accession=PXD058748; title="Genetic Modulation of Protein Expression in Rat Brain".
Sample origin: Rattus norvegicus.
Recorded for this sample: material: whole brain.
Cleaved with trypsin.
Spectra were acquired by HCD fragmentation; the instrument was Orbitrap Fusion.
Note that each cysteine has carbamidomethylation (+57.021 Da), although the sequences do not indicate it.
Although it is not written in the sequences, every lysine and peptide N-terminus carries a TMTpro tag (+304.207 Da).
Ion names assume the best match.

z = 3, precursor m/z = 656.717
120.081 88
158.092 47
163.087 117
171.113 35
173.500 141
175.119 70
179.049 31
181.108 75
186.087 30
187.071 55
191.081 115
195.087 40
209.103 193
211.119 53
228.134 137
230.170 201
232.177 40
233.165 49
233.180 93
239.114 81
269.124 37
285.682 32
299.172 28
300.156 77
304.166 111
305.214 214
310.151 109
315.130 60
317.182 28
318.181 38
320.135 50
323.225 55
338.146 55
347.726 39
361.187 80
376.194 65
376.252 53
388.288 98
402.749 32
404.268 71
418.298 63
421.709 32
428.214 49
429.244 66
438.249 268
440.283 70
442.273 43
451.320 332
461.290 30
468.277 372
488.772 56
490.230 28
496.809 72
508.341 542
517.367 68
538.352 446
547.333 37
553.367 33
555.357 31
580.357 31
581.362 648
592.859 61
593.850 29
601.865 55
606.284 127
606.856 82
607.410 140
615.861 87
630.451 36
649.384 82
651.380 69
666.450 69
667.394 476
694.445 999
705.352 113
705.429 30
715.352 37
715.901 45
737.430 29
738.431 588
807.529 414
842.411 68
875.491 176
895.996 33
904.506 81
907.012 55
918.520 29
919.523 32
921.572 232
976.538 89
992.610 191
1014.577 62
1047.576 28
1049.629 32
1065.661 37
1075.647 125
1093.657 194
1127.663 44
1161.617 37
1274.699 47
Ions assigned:
b3 694.445
b2 581.362
y4 738.431
y3 667.394
y2 538.352
b4 807.529
b1 468.277
y1 451.320
y5 2+ 438.249
b5 921.572
tag ion 305.214
b7 1093.657
int. HA 209.103
b6 992.610
y5 875.491
int. LN 228.134
b7-H2O 1075.647
int. ATH 310.151
y6 976.538
b8 2+ 615.861
y3-H2O 649.384
b8-H2O 2+ 606.856
int. TH 239.114
int. HA-CO 181.108
a1 440.283
a3 666.450
b9 2+ 651.380
y5-H2O 2+ 429.244
y6 2+ 488.772
int. HAE 338.146
int. TH-CO 211.119
int. HAE-H2O 320.135
int. NA-CO 158.092
y9 1274.699
b10 2+ 715.901
y8 1161.617
a7 1065.661
a2 553.367
int. NA 186.087
y7 1047.576
int. LNA 299.172
Peptide: YLILNATHAESK
Estimated confidence: 0.99
Other candidates: none
PTMs: only the fixed ones
Share of listed intensity explained: 65%
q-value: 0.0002
Protein's organism: Rattus norvegicus
Residues whose order the peaks leave open: none